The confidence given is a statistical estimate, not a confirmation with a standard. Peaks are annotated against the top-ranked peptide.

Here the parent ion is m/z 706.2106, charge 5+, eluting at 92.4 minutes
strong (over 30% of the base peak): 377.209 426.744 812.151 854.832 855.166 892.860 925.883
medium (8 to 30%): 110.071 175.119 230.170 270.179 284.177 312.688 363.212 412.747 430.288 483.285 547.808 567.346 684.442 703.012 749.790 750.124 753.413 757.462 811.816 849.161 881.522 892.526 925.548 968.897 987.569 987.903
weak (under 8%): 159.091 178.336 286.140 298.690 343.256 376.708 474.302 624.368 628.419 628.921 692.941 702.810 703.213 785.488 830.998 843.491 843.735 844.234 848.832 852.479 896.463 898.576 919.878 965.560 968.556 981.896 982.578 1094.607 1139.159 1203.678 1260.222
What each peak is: 110.07 -> imm(H) | 159.09 -> imm(W) | 175.12 -> y1+ | 230.17 -> tag ion | 284.18 -> b3++ | 286.14 -> int. GEV | 312.69 -> b4++ | 343.26 -> b1+ | 377.21 -> b5++ | 426.74 -> b6++ | 430.29 -> b2+ | 474.30 -> y4+ | 483.29 -> b7++ | 547.81 -> b8++ | 567.35 -> b3+ | 624.37 -> b4+ | 628.42 -> y9++ | 628.92 -> y9++ 13C | 684.44 -> y6+ | 692.94 -> y10++ | 702.81 -> prec-NH3^5 | 703.01 -> prec-NH3^5 13C | 703.21 -> prec-NH3^5 13C2 | 749.79 -> y15+++ | 750.12 -> y15+++ 13C | 753.41 -> b5+ | 757.46 -> y11++ | 785.49 -> y7+ | 811.82 -> y16+++ | 812.15 -> y16+++ 13C | 831.00 -> y12++ | 852.48 -> b6+ | 854.83 -> y17+++ | 855.17 -> y17+++ 13C | 881.52 -> y13++ | 892.53 -> y18+++ | 892.86 -> y18+++ 13C | 898.58 -> y8+ | 925.55 -> y19+++ | 925.88 -> y19+++ 13C | 965.56 -> b7+ | 968.56 -> y20+++ | 987.57 -> y21+++ | 987.90 -> y21+++ 13C | 1094.61 -> b8+
Candidate: (tmt)-ISHGEVLEWQK(tmt)TFEEK(tmt)LTPLLSVR (99%)
Mass error: -0.0 ppm
Explained intensity: 85%
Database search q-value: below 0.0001
Protein match: Serrate RNA effector molecule homolog (SRRT, Q9BXP5)
Observed mass: 3526.017 Da
Residues whose order the peaks leave open: Q10-K11, P19-L20, L21-V23

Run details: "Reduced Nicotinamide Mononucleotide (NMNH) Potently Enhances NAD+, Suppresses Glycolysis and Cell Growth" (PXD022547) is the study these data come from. Sample species: Homo sapiens. Conditions of this sample: material: cultured cells. Digestion was done with trypsin. Fragmentation was carried out by HCD, with Orbitrap Fusion Lumos as the instrument.